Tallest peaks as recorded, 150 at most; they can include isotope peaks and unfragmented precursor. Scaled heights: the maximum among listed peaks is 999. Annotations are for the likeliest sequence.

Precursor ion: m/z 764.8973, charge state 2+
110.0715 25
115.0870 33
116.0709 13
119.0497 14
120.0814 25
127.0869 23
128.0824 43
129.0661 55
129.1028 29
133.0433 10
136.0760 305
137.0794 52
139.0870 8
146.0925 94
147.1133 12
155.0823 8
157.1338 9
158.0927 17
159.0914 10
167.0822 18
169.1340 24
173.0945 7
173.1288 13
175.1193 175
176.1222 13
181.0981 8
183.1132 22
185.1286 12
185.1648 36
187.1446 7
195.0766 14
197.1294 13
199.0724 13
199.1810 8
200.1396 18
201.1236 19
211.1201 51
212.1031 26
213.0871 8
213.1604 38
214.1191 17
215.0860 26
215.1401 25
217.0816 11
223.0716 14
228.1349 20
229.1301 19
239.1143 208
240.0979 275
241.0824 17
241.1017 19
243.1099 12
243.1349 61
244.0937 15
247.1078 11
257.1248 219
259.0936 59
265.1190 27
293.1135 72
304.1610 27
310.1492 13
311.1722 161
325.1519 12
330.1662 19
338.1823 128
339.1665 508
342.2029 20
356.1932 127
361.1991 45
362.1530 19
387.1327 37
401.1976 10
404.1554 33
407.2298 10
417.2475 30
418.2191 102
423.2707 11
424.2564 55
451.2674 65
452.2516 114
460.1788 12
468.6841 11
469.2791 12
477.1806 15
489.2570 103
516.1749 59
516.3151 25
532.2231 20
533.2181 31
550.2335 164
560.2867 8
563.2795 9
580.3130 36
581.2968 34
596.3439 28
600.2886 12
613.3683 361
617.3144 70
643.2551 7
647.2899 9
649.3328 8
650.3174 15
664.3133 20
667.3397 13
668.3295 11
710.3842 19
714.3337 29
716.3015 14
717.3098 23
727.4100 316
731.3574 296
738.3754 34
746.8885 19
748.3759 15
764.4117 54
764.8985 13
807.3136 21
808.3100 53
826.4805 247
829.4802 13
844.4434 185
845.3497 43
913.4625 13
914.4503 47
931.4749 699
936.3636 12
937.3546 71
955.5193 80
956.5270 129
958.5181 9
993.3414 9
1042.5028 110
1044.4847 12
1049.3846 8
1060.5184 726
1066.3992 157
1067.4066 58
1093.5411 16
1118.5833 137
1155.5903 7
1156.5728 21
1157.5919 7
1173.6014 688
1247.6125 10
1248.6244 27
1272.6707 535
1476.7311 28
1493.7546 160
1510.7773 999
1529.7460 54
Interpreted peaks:
internal-AG	129.0661
y(1)-NH3	158.0927
immonium W	159.0914
internal-SL-CO	173.1288
y(1)	175.1193
y(1) isotope	176.1222
internal-SL-H2O	183.1132
internal-VL-CO	185.1648
internal-ES-H2O	199.0724
internal-QV-CO	200.1396
internal-SL	201.1236
internal-VL	213.1604
internal-LE-CO	215.1401
internal-ES	217.0816
internal-QV	228.1349
a(2)	229.1301
b(2)-H2O	239.1143
b(2)-NH3	240.0979
b(2)-NH3 isotope	241.1017
internal-NQ	243.1099
internal-LE	243.1349
b(2)	257.1248
internal-LES	330.1662
b(3)-H2O	338.1823
b(3)-NH3	339.1665
internal-VLE	342.2029
b(3)	356.1932
y(2)	361.1991
y(3)-NH3	401.1976
y(3)	418.2191
b(4)-H2O	451.2674
b(4)-NH3	452.2516
b(4)	469.2791
y(4)	489.2570
b(5)-H2O	580.3130
b(5)-NH3	581.2968
y(5)-NH3	600.2886
y(5)	617.3144
b(6)-H2O	667.3397
b(6)-NH3	668.3295
y(6)-NH3	714.3337
y(6)	731.3574
parent++	764.8985
y(7)	844.4434
y(8)-H2O	913.4625
y(8)-NH3	914.4503
y(8)	931.4749
y(9)-H2O	1042.5028
y(9)	1060.5184
y(10)-H2O	1155.5903
y(10)-NH3	1156.5728
y(10)	1173.6014
y(11)	1272.6707
Best match: QQVLESLNQAGWR
Estimated confidence: 99%
PTMs: none; Chemical formula: C66H105N21O21; Error: +0.4 ppm; Explained intensity: 54%; Protein: RNA polymerase-associated protein RapA (rapA, A0A7H8U9C5); Neutral mass: 1527.780 Da

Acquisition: The sample was obtained from Enterobacter cloacae. Cells treated overnight with probe plus NV716 were bead-lysed, clicked to desthiobiotin-PEG3-azide and enriched on streptavidin. Proteins ran briefly into a NuPAGE gel and were trypsin digested. LC-MS/MS ran on a Q Exactive Plus with HCD, label-free quantification. Conditions of this sample: strain: ATCC 23355; material: cell lysate; extract: streptavidin enrichment of click-labelled proteins. Proteins were proteolysed with trypsin. Data acquired on Q Exactive Plus. Processing: isotope clusters collapsed and converted to charge 1; other peaks left as measured.